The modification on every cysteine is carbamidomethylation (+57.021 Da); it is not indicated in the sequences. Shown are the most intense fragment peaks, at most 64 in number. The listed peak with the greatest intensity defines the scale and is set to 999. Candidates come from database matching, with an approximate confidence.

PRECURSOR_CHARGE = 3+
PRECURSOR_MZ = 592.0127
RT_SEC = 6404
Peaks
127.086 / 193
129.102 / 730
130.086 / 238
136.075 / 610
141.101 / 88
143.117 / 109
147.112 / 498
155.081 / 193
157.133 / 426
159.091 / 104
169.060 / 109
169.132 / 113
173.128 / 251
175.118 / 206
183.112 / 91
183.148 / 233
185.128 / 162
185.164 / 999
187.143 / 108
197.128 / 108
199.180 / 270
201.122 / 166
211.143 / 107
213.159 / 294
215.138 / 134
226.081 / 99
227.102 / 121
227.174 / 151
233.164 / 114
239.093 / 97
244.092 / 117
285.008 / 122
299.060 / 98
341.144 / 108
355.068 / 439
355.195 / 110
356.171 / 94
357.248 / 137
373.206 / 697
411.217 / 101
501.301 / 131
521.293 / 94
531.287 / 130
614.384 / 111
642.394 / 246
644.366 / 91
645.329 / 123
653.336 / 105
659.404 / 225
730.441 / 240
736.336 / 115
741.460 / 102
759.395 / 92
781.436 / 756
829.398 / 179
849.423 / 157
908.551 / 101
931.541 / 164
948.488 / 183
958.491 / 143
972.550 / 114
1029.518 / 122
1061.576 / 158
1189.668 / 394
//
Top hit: IVPFRGDYLVLKPEK
Confidence: 99%
Modified residues: none | Molecular formula: C85H136N20O21 | Theoretical neutral mass: 1773.0189 Da | Precursor mass error: -1.5 ppm | Matched intensity: 44% | Cleavages seen: 7 of 14 | Species: Sparus aurata | Order not fixed by the main ion series: I1-V2, P3-Y8, P13-E14
Peak identities: 147.112 = y1, 373.206 = y3, 501.301 = y4, 614.384 = y5, 781.436 = y13++, 521.293 = y13+++, 213.159 = b2, 948.488 = b8, 1061.576 = b9, 531.287 = b9++, 129.102 = y1-H2O, 130.086 = y1-NH3, 355.195 = y3-H2O, 185.164 = a2, 736.336 = internal-PFRGDY, 136.075 = imm(Y)

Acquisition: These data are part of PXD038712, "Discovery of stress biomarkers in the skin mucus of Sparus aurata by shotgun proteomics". Sample origin: Sparus aurata. Digested with trypsin. Instrument | Q Exactive.